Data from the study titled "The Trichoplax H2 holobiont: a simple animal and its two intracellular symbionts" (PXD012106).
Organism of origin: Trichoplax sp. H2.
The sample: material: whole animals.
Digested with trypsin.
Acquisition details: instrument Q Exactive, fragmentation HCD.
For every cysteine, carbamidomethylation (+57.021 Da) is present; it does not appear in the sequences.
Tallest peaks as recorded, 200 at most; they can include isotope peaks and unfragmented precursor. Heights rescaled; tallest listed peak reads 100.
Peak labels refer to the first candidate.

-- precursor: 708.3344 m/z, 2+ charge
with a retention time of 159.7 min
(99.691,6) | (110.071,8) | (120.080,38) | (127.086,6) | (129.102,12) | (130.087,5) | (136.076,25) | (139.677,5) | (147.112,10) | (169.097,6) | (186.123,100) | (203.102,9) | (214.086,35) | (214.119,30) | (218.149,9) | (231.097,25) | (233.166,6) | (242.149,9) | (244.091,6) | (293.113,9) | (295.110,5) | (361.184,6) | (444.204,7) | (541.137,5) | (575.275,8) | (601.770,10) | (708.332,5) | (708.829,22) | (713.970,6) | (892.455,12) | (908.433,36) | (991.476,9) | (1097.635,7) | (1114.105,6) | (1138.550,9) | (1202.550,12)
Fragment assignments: 147.112 (y1 +K), 218.149 (y2 +A), 575.275 (y5 +NNE), 908.433 (y8 +GYL), 1202.550 (y10 +FM(+15.99)), 601.770 (y10²⁺), 214.119 (b2 +NV), 361.184 (b3 +F), 129.102 (y1-H2O), 130.087 (y1-NH3), 444.204 (y4-NH3), 991.476 (y9-CH4SO), 1138.550 (y10-CH4SO), 186.123 (a2), 708.332 (parent²⁺), 244.091 (NE internal), 295.110 (FM(+15.99) internal), 120.080 (immonium F), 136.076 (immonium Y)
Candidate: NVFM(+15.99)GYLNNEAK
Match probability: 99%
Close rivals: none in contention
Modified residues: oxidation on M4; Molecular formula: C62H94N16O20S; Calculated mass: 1414.6551 Da; Matched intensity: 65%; Backbone bonds with an ion: 6 of 11; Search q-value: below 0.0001; Protein match: long-chain-fatty-acid--CoA ligase (TRIADDRAFT_49993, B3RRR3); Protein positions: 396-407; Measured neutral mass: 1414.654 Da